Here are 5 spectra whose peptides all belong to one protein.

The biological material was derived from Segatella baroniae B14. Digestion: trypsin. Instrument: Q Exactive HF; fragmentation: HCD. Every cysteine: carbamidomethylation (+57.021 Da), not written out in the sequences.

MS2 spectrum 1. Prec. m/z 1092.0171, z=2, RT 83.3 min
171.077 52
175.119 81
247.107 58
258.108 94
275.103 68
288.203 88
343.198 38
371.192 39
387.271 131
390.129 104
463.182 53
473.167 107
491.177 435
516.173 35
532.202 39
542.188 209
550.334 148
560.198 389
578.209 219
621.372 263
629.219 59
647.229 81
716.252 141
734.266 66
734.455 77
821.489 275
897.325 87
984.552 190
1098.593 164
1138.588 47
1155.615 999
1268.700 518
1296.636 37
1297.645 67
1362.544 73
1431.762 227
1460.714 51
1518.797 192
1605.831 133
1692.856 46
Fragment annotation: {"175.119": "y1", "288.203": "y2", "387.271": "y3", "550.334": "y4", "621.372": "y5", "734.455": "y6", "821.489": "y7", "984.552": "y8", "1098.593": "y9", "1155.615": "y10", "1268.700": "y11", "1431.762": "y12", "1518.797": "y13", "1605.831": "y14", "1692.856": "y15", "275.103": "b2", "390.129": "b3", "491.177": "b4", "578.209": "b5", "1362.544": "b12", "1138.588": "y10-17", "473.167": "b4-18", "560.198": "b5-18", "647.229": "b6-18", "734.266": "b7-18", "897.325": "b8-18", "247.107": "a2", "463.182": "a4"}
Candidate peptides:
  [Gln->pyro-Glu]-QYDTSSSYLGNYSIAYVLR	99%

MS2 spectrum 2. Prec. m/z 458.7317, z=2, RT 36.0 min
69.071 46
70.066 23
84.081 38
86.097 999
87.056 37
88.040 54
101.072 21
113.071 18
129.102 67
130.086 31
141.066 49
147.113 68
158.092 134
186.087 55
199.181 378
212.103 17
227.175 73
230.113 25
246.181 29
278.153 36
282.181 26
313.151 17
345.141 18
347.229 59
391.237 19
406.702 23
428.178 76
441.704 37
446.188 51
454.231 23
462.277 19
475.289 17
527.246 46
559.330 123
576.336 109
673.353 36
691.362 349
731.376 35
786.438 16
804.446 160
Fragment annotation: {"147.113": "y1", "278.153": "y2", "391.237": "y3", "462.277": "y4", "559.330": "y5", "731.376": "y7", "186.087": "b2", "129.102": "y1-18", "130.086": "y1-17", "87.056": "a1", "158.092": "a2", "282.181": "internal PAL", "70.066": "imm(P)", "84.081": "imm(K-17)", "86.097": "imm(L/I)", "88.040": "imm(D)"}
Candidate peptides:
  NAGDPALMK	99%
Another precursor seems to contribute: ILDTQTVK (2+), giving b2 227.175, y2 246.181, y3 347.229, y4 475.289, y5 576.336, y6 691.362, y7 804.446

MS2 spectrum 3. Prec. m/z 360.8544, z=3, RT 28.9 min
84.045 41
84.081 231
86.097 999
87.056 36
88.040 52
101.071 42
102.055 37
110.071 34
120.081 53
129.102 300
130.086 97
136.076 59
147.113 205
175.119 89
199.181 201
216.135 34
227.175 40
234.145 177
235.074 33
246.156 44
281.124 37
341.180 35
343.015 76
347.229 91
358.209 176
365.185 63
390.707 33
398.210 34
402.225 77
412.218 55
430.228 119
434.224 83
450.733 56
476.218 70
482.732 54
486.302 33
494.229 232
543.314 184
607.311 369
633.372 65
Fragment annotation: {"147.113": "y1", "358.209": "y3", "486.302": "y4", "633.372": "y5", "390.707": "y6^2", "434.224": "y7^2", "129.102": "y1-18", "130.086": "y1-17", "341.180": "y3-17", "402.225": "y7-64^2", "482.732": "y8-17^2", "84.081": "imm(K-17)", "87.056": "imm(N)", "120.081": "imm(F)"}
Candidate peptides:
  VNSM[Oxidation]FKPNK	99%

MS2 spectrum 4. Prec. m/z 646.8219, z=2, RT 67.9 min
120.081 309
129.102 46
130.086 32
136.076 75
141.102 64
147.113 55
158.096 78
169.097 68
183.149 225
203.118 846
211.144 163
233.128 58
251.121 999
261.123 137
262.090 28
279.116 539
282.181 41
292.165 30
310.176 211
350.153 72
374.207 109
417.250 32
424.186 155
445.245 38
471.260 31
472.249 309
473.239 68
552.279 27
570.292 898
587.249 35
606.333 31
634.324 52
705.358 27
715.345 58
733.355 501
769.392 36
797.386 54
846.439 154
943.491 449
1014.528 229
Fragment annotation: {"147.113": "y1", "310.176": "y2", "473.239": "y3", "570.292": "y4", "733.355": "y5", "846.439": "y6", "943.491": "y7", "472.249": "y7^2", "1014.528": "y8", "279.116": "b2", "350.153": "b3", "129.102": "y1-18", "130.086": "y1-17", "292.165": "y2-18", "552.279": "y4-18", "251.121": "a2", "141.102": "internal AP-28", "169.097": "internal AP", "183.149": "internal PI-28", "211.144": "internal PI", "233.128": "internal YP-28", "261.123": "internal YP", "282.181": "internal API", "374.207": "internal PIY", "424.186": "internal YPY", "445.245": "internal APIY", "471.260": "internal PIYP", "587.249": "internal YPYY", "634.324": "internal PIYPY", "797.386": "internal PIYPYY", "120.081": "imm(F)", "136.076": "imm(Y)"}
Candidate peptides:
  FMAPIYPYYK	99%

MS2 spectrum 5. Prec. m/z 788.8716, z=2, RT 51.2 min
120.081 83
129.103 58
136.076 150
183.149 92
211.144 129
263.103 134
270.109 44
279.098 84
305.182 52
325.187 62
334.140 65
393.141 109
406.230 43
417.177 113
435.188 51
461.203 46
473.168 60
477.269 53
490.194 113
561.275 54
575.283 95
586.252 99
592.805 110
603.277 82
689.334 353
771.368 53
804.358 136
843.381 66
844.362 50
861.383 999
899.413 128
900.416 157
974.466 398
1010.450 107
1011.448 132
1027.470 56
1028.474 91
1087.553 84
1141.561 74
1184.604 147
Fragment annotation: {"561.275": "y5", "689.334": "y7", "804.358": "y8", "861.383": "y9", "974.466": "y10", "1087.553": "y11", "1184.604": "y12", "592.805": "y12^2", "279.098": "b2", "393.141": "b3", "490.194": "b4", "603.277": "b5", "844.362": "y9-17", "473.168": "b4-17", "586.252": "b5-17", "575.283": "a5", "183.149": "internal PL-28", "211.144": "internal PL", "325.187": "internal NPL", "136.076": "imm(Y)"}
Candidate peptides:
  YDNPLIGDGATNNGR	99%

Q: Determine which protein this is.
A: Putative RagA protein (PBR_0001, D8DXH1).

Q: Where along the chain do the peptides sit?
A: VNSMFKPNK (382-390), FMAPIYPYYK (425-434), QYDTSSSYLGNYSIAYVLR (450-468), YDNPLIGDGATNNGR (511-525), NAGDPALMK (693-701).

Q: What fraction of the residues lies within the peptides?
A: 62 out of 943 residues (7%).